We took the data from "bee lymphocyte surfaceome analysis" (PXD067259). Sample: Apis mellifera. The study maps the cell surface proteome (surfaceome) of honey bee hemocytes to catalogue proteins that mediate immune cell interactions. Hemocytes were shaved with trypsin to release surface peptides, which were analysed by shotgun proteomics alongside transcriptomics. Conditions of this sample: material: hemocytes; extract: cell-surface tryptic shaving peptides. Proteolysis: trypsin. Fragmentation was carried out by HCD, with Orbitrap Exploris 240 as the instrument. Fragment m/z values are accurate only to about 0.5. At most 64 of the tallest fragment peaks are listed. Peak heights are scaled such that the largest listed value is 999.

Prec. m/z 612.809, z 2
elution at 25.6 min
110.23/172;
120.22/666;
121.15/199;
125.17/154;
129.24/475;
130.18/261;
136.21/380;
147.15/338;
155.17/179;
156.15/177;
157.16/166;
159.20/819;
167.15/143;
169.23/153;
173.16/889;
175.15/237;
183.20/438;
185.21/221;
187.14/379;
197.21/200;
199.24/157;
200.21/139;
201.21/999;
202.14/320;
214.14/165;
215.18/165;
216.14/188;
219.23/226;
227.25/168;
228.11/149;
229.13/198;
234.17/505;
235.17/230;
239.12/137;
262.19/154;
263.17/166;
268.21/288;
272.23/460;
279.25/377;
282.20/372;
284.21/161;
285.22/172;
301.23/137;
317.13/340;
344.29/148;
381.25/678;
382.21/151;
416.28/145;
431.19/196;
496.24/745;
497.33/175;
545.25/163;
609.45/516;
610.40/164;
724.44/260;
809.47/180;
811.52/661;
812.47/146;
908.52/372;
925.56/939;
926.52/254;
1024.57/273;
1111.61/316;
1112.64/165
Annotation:
mz,ion
147.15,y_1+
234.17,y_2+
381.25,y_3+
496.24,y_4+
609.45,y_5+
724.44,y_6+
811.52,y_7+
925.56,y_8+
1024.57,y_9+
1111.61,y_10+
201.21,b_2+
129.24,y_1-H2O+
183.20,b_2-H2O+
282.20,b_3-H2O+
173.16,a_2+
272.23,a_3+
120.22,F immonium
382.21,y_3+ M+1
497.33,y_4+ M+1
610.40,y_5+ M+1
812.47,y_7+ M+1
926.52,y_8+ M+1
1112.64,y_10+ M+1
Best match: LSVNSDIDFSK (near certain)
Chemical formula: C53H85N13O20
Explained intensity: 54%
Bond coverage: 10 of 10
Source protein: Large ribosomal subunit protein eL22 (552632, A0A7M7TG36)
Protein positions: 80-90
Observed mass: 1223.603 Da
Order not shown by the fragments: none